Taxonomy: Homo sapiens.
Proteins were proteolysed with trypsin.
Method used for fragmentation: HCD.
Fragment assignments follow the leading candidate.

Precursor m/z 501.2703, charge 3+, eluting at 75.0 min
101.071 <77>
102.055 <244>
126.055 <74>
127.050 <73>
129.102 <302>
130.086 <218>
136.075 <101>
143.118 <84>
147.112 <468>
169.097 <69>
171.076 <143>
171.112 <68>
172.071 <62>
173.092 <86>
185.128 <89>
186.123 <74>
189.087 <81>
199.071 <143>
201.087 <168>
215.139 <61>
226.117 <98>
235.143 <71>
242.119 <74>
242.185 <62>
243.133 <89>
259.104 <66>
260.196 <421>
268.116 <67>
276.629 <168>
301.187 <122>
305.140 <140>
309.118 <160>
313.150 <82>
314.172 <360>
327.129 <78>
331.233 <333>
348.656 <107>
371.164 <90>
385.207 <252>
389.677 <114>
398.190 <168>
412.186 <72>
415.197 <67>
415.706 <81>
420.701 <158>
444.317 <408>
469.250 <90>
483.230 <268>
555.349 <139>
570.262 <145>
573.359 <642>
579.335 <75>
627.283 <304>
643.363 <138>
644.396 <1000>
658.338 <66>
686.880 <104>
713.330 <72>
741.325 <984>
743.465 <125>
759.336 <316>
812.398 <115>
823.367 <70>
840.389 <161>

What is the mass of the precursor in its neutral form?
The expression (m/z − 1.00728) × 3 evaluates to 1500.789 Da.

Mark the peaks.
y1 +K 147.11
y2 +L 260.20
y3 +A 331.23
y4 +L 444.32
y5 +E 573.36
y6 +A 644.40
y7 +V 743.47
y11^2 579.34
y12^2 +Q 643.36
y13^2 +S 686.88
b7 759.34
y1-H2O 129.10
y1-NH3 130.09
y2-H2O 242.19
y5-H2O 555.35
b2-H2O 199.07
b3-H2O 327.13
b4-H2O 483.23
b4-H2O^2 242.12
b5-H2O 570.26
b6-H2O 627.28
b7-H2O 741.33
b7-H2O^2 371.16
b8-H2O 840.39
b8-H2O^2 420.70
a1 102.06
a2 189.09
VA-CO internal 143.12
VA internal 171.11
GN internal 172.07
AE-CO internal 173.09
LA internal 185.13
AE internal 201.09
EL-CO internal 215.14
EL internal 243.13
SGN internal 259.10
AEL internal 314.17
AELA internal 385.21
immonium Q 101.07

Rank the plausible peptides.
ESQRSGNVAELALK (very strong)

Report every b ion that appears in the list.
b7.

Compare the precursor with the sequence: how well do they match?
The deviation from the calculated m/z of 501.2705 is -0.4 ppm.